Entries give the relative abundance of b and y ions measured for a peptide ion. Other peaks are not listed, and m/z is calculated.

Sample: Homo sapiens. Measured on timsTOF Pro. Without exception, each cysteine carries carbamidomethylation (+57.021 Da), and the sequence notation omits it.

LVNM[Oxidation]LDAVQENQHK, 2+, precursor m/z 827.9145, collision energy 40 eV
[327.20] 476 = b3
[474.24] 580 = b4
[526.27] 999 = y4
[655.32] 704 = y5
[702.35] 676 = b6
[773.39] 847 = b7
[882.44] 666 = y7
[953.48] 466 = y8
[1068.51] 951 = y9

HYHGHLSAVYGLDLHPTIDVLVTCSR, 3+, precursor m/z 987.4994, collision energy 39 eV
[301.13] 882 = b2
[501.75] 558 = b9²⁺
[622.30] 152 = y5
[632.27] 586 = b5
[699.36] 627 = y12²⁺
[782.39] 586 = b14²⁺
[834.45] 909 = y7
[850.92] 999 = b15²⁺
[898.47] 985 = y16²⁺
[949.48] 799 = y8
[1113.56] 620 = b20²⁺
[1165.55] 365 = b10
[1260.66] 83 = y11
[1450.69] 344 = b13

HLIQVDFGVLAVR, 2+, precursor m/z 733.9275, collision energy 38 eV
[251.15] 800 = b2
[345.22] 376 = y3
[364.23] 531 = b3
[458.31] 209 = y4
[492.29] 117 = b4
[557.38] 301 = y5
[591.36] 188 = b5
[614.40] 294 = y6
[706.39] 223 = b6
[761.47] 999 = y7
[853.46] 287 = b7
[876.49] 503 = y8
[910.48] 308 = b8
[975.56] 595 = y9
[1009.55] 280 = b9
[1103.62] 273 = y10
[1122.63] 347 = b10
[1216.70] 429 = y11
[1329.79] 507 = y12

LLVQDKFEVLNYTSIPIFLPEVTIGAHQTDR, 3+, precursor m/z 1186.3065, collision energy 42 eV
[662.34] 621 = y12²⁺
[727.35] 340 = y6
[782.42] 357 = b13²⁺
[784.37] 327 = y7
[792.41] 474 = y14²⁺
[897.48] 445 = y16²⁺
[973.54] 340 = b8
[987.55] 630 = b17²⁺
[998.50] 222 = y9
[1072.60] 319 = b9
[1117.63] 361 = b19²⁺
[1186.62] 999 = y21²⁺
[1299.73] 277 = b11
[1323.67] 180 = y12
[1430.75] 180 = y25²⁺
[1583.82] 319 = y14

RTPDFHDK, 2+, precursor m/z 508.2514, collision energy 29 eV
[355.21] 284 = b3
[470.24] 999 = b4
[546.27] 306 = y4
[617.30] 480 = b5
[754.36] 267 = b6
[758.35] 263 = y6
[869.39] 345 = b7

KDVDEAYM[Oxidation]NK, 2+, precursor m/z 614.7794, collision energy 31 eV
[408.19] 932 = y3
[458.22] 658 = b4
[658.30] 999 = b6
[771.33] 524 = y6
[821.37] 92 = b7
[886.36] 183 = y7
[985.43] 433 = y8
[1100.46] 641 = y9

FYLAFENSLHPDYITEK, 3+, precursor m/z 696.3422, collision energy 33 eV
[311.14] 621 = b2
[377.20] 491 = y3
[424.22] 432 = b3
[501.75] 740 = y8²⁺
[558.29] 578 = y9²⁺
[653.35] 238 = y5
[658.83] 810 = y11²⁺
[660.32] 529 = b11²⁺
[717.84] 416 = b12²⁺
[723.35] 340 = y12²⁺
[768.38] 416 = y6
[796.88] 578 = y13²⁺
[799.37] 194 = b13²⁺
[832.40] 292 = y14²⁺
[865.43] 804 = y7
[888.94] 869 = y15²⁺
[970.48] 999 = y16²⁺
[1002.49] 270 = y8
[1202.61] 502 = y10
[1316.65] 340 = y11
[1319.64] 346 = b11
[1434.67] 238 = b12
[1445.69] 275 = y12

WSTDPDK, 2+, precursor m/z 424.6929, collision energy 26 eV
[359.19] 999 = y3
[474.22] 116 = y4
[490.19] 218 = b4
[575.27] 388 = y5
[662.30] 345 = y6